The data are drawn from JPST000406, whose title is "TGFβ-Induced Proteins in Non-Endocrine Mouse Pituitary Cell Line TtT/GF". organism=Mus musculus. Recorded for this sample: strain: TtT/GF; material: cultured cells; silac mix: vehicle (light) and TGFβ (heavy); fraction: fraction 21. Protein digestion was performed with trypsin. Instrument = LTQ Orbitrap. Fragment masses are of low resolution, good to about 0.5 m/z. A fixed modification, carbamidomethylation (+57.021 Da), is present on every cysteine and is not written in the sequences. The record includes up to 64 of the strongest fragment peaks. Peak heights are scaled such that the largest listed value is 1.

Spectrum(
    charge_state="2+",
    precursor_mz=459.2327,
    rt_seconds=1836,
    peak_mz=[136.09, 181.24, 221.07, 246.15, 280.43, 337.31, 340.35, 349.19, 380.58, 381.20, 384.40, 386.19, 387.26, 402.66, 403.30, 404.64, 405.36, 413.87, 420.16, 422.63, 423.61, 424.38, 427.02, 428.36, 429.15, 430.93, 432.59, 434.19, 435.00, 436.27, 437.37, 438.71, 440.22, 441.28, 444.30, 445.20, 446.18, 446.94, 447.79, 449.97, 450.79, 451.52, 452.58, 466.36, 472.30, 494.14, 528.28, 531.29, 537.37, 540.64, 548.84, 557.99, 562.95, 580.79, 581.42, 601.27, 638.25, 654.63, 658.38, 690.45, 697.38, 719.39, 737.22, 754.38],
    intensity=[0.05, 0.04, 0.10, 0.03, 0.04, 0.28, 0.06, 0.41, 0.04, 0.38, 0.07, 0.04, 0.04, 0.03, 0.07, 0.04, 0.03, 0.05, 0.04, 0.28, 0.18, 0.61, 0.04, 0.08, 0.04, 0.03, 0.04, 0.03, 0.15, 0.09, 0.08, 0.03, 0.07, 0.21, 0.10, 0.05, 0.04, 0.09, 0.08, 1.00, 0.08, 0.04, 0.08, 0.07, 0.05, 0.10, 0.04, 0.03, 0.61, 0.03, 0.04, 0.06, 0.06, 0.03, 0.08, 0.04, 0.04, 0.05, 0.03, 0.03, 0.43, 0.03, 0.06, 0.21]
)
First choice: YGCLSGVR(+6.02)
Assignment confidence: 0.99
Chemical formula: C32[13C]6H62N12O12S
Calculated mass: 916.4532 Da
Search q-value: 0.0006
Protein: Protein RCC2 (Rcc2, Q8BK67)
Location: 140-147
Order not fixed by the main ion series: none
Labelled peaks: 181.24 y1+ | 221.07 b2+ | 337.31 y3+ | 349.19 y6++ | 381.20 b3+ | 424.38 y4+ | 449.97 p-H2O++ | 494.14 b4+ | 537.37 y5+ | 638.25 b6+ | 697.38 y6+ | 719.39 b7-H2O+ | 754.38 y7+